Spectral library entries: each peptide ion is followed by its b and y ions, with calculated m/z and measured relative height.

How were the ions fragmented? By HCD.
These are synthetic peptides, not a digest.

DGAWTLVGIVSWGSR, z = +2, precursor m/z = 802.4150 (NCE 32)
<peaks>
- 173.056 | 6 "b2"
- 175.119 | 6 "y1"
- 244.093 | 10 "b3"
- 262.151 | 2 "y2"
- 319.172 | 8 "y3"
- 430.172 | 7 "b4"
- 505.252 | 7 "y4"
- 531.220 | 9 "b5"
- 592.284 | 18 "y5"
- 644.304 | 8 "b6"
- 691.352 | 24 "y6"
- 743.372 | 4 "b7"
- 800.394 | 3 "b8"
- 804.436 | 11 "y7"
- 861.458 | 100 "y8"
- 960.526 | 62 "y9"
- 1073.610 | 29 "y10"
- 1174.658 | 34 "y11"
- 1360.737 | 4 "y12"
</peaks>

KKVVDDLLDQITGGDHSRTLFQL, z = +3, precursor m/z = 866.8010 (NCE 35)
<peaks>
- 129.102 | 100 "b2++"
- 132.102 | 10 "y1"
- 228.171 | 6 "b4++"
- 257.197 | 32 "b2"
- 260.160 | 10 "y2"
- 343.198 | 6 "b6++"
- 356.266 | 34 "b3"
- 399.740 | 4 "b7++"
- 407.229 | 6 "y3"
- 455.334 | 14 "b4"
- 456.282 | 5 "b8++"
- 501.280 | 4 "y8++"
- 513.795 | 13 "b9++"
- 570.361 | 14 "b5"
- 577.824 | 12 "b10++"
- 587.304 | 3 "y10++"
- 615.815 | 4 "y11++"
- 634.366 | 4 "b11++"
- 666.339 | 13 "y12++"
- 685.388 | 15 "b6"
- 777.462 | 7 "y6"
- 786.910 | 4 "y14++"
- 798.472 | 27 "b7"
- 844.424 | 5 "y15++"
- 864.494 | 24 "y7"
- 911.556 | 11 "b8"
- 957.508 | 5 "y17++"
- 1001.553 | 47 "y8"
- 1026.583 | 27 "b9"
- 1072.535 | 13 "y19++"
- 1096.587 | 5 "b20++"
- 1116.580 | 5 "y9"
- 1122.069 | 4 "y20++"
- 1154.642 | 21 "b10"
- 1170.121 | 4 "b21++"
- 1171.603 | 5 "y21++"
- 1173.601 | 14 "y10"
- 1230.623 | 41 "y11"
- 1235.651 | 4 "y22++"
- 1331.670 | 55 "y12"
- 1444.754 | 7 "y13"
</peaks>

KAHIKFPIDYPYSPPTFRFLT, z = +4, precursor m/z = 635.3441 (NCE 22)
<peaks>
- 120.066 | 20 "y1"
- 437.580 | 3 "b11+++"
- 441.248 | 4 "y7++"
- 450.282 | 4 "b4"
- 468.295 | 2 "b8++"
- 489.774 | 92 "y8++"
- 520.945 | 6 "b13+++"
- 525.808 | 2 "b9++"
- 533.290 | 5 "y9++"
- 607.340 | 14 "b10++"
- 655.866 | 9 "b11++"
- 683.388 | 7 "y5"
- 737.398 | 29 "b12++"
- 769.409 | 5 "b19+++"
- 780.412 | 2 "y19+++"
- 780.914 | 100 "b13++"
- 784.435 | 7 "y6"
- 804.091 | 5 "y20+++"
- 807.104 | 11 "b20+++"
- 881.488 | 32 "y7"
- 978.541 | 5 "y8"
</peaks>

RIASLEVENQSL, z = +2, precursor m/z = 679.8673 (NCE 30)
<peaks>
- 132.102 | 18 "y1"
- 219.134 | 50 "y2"
- 270.192 | 5 "b2"
- 335.698 | 5 "b6++"
- 341.230 | 12 "b3"
- 347.193 | 7 "y3"
- 385.232 | 13 "b7++"
- 428.262 | 10 "b4"
- 449.753 | 11 "b8++"
- 461.235 | 6 "y4"
- 506.775 | 16 "b9++"
- 541.346 | 26 "b5"
- 570.804 | 49 "b10++"
- 590.278 | 4 "y5"
- 614.320 | 26 "b11++"
- 670.388 | 95 "b6"
- 769.457 | 94 "b7"
- 898.499 | 100 "b8"
- 1012.542 | 46 "b9"
- 1140.601 | 36 "b10"
- 1227.633 | 5 "b11"
</peaks>